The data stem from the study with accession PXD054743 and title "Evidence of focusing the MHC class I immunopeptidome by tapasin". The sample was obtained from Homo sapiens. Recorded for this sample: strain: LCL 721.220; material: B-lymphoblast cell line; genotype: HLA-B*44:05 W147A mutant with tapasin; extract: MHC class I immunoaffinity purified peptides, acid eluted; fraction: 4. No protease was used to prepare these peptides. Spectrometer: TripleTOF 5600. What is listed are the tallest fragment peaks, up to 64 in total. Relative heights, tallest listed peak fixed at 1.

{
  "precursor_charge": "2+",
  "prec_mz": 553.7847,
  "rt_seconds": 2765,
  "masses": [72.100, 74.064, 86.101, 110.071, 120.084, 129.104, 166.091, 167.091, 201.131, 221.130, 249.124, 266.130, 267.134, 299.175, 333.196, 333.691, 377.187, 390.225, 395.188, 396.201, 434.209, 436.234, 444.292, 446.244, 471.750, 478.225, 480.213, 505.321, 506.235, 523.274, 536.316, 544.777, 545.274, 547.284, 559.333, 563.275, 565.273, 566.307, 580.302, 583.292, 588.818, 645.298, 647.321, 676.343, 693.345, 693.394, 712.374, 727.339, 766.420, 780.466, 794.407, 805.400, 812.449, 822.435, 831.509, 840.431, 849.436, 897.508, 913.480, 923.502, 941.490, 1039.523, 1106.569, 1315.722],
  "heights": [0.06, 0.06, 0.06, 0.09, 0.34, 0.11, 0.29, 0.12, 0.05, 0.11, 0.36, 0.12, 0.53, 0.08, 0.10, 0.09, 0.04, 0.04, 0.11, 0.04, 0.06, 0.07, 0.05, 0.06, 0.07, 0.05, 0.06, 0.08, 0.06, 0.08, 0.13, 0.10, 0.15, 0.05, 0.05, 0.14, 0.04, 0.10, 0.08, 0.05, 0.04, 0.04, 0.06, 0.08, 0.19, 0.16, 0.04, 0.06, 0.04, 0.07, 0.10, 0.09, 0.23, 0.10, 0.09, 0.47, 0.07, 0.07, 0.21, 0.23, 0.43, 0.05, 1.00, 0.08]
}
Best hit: KEHQGIFTF [confident]
Modifications: none
Molecular formula: C52H75N13O14
Monoisotopic mass: 1105.5556 Da
Protein: Zinc finger CCCH domain-containing protein 7B (ZC3H7B, Q9UGR2)
Location: 544-552
Species: Homo sapiens
Neutral mass: 1105.555 Da
Residues the ladder does not order: K1-E2
Matched peaks:
* 110.071 = imm(H)
* 120.084 = imm(F)
* 166.091 = y_1+
* 249.124 = y_2-H2O+
* 266.130 = int. HQ
* 267.134 = y_2+
* 299.175 = int. QGI
* 377.187 = b_3-H2O+
* 395.188 = b_3+
* 396.201 = y_3-H2O+
* 436.234 = int. HQGI
* 446.244 = int. QGIF
* 506.235 = b_4-NH3+
* 523.274 = b_4+
* 544.777 = precursor-H2O++
* 545.274 = precursor-NH3++
* 563.275 = b_5-NH3+
* 566.307 = y_5-H2O+
* 580.302 = b_5+
* 676.343 = b_6-NH3+
* 693.345 = b_6+
* 712.374 = y_6+
* 812.449 = a_7+
* 822.435 = b_7-H2O+
* 840.431 = b_7+
* 849.436 = y_7+
* 923.502 = b_8-H2O+
* 941.490 = b_8+
* 1106.569 = precursor+